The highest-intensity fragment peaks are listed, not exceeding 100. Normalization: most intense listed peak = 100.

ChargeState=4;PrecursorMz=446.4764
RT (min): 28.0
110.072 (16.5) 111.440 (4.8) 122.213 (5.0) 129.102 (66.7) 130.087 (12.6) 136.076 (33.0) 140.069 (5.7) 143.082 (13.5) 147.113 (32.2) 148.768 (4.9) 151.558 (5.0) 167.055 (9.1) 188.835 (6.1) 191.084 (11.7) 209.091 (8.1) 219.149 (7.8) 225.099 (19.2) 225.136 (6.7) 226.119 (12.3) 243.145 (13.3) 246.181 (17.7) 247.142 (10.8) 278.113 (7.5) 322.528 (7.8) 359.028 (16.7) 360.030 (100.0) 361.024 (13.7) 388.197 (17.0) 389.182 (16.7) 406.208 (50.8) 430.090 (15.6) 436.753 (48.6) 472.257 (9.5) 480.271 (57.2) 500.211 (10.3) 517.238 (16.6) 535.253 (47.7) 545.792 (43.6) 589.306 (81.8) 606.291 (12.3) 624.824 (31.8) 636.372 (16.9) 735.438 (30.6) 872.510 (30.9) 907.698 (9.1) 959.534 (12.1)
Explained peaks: y1 +K = 147.113 | y2 +V = 246.181 | y5 +DKF = 636.372 | y6 +V = 735.438 | y7 +H = 872.510 | y7^2 = 436.753 | y8 +S = 959.534 | y8^2 = 480.271 | y9^2 +M = 545.792 | y10^2 +S = 589.306 | y11^2 +A = 624.824 | b2 +KN = 243.145 | b3 +Y = 406.208 | b4 +E = 535.253 | b5 +A = 606.291 | y1-H2O = 129.102 | y1-NH3 = 130.087 | b2-H2O = 225.136 | b2-NH3 = 226.119 | b3-H2O = 388.197 | b3-NH3 = 389.182 | b4-H2O = 517.238 | int(FV-CO) = 219.149 | int(SH) = 225.099 | int(FV) = 247.142 | int(NY) = 278.113 | immonium H = 110.072 | immonium Y = 136.076
What it could be: {"KNYEASMSHVDKFVK": "secure"}
Mods: none
Precursor mass error: -0.3 ppm
Backbone bonds with an ion: 11 of 14

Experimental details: Sample organism: Homo sapiens. The experiment used HCD for fragmentation.